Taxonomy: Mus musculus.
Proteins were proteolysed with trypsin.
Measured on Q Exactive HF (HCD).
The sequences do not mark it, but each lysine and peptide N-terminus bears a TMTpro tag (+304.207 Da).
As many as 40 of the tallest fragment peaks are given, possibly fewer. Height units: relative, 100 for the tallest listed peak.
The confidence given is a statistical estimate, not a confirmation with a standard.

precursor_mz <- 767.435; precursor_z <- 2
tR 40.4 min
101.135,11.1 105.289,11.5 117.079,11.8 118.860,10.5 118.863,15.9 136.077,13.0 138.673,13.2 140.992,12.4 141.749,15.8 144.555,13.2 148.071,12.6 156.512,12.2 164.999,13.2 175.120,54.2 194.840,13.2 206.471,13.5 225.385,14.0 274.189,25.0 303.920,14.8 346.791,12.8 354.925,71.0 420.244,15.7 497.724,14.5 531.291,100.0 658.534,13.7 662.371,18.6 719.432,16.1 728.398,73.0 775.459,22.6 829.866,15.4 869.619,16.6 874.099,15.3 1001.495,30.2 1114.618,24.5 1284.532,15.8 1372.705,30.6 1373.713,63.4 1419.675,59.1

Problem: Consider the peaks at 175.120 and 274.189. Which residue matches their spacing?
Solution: Subtraction gives 99.069, which matches the residue mass of valine (V) (99.068).

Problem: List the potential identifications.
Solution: DELLLDQEVR - very high

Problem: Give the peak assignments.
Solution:
175.120	y1
274.189	y2
531.291	y4
1114.618	y9
420.244	b1
662.371	b3
775.459	b4

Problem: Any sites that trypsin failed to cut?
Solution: None were missed.

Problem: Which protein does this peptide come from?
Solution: 2'-5'-oligoadenylate synthase-like protein 2 (Oasl2, Q9Z2F2), residues 51 to 60.